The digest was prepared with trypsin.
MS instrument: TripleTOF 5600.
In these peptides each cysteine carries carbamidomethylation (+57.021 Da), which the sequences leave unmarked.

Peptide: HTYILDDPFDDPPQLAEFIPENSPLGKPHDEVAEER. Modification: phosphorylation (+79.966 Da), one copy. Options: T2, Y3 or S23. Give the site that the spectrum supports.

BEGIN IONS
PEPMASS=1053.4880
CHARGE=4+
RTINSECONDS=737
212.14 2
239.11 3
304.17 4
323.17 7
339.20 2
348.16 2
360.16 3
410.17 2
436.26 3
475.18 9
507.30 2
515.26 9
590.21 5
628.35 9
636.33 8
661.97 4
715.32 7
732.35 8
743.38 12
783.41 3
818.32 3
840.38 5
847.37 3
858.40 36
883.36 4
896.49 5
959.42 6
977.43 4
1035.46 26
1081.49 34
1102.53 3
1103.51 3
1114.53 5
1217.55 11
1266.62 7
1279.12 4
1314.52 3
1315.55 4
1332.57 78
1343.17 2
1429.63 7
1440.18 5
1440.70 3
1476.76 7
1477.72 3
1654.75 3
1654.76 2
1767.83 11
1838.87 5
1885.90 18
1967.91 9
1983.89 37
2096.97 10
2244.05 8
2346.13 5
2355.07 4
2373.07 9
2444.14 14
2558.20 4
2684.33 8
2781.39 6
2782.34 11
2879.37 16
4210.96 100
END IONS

Site: S23. Peptide: HTYILDDPFDDPPQLAEFIPENS[+79.9663]PLGKPHDEVAEER. The ions b_7 at 858.40, b_11 at 1332.57 and y_17 at 1983.89 fit S23 and not Y3. S23 fits b_7 at 858.40, b_11 at 1332.57 and y_17 at 1983.89; the alternative, T2, fails to.

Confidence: 99%
Ions assigned: b_2 at 239.11, y_2 at 304.17, int PPQ at 323.17, int PQL at 339.20, int DPF at 360.16, int PPQL at 436.26, int DDPF at 475.18, b_4 at 515.26, b_5 at 628.35, int PPQLAE at 636.33, y_17^3 at 661.97, b_12^2 at 715.32, y_6 at 732.35, b_6 at 743.38, b_7-H2O at 840.38, y_7 at 847.37, b_7 at 858.40, y_9 at 1081.49, b_9 at 1102.53, b_19^2 at 1114.53, b_10 at 1217.55, y_11 at 1266.62, y_22^2 at 1279.12, b_11 at 1332.57, b_12 at 1429.63, y_25^2 at 1440.18, y_13 at 1476.76, b_14 at 1654.75, b_15 at 1767.83, b_16 at 1838.87, y_17-H3PO4 at 1885.90, b_17 at 1967.91, y_17 at 1983.89, y_18 at 2096.97, y_19 at 2244.05, y_21-H3PO4 at 2346.13, y_20-H2O at 2355.07, y_20 at 2373.07, y_21 at 2444.14, y_24-H3PO4 at 2684.33, y_25-H3PO4 at 2781.39, y_24 at 2782.34, y_25 at 2879.37, parent at 4210.96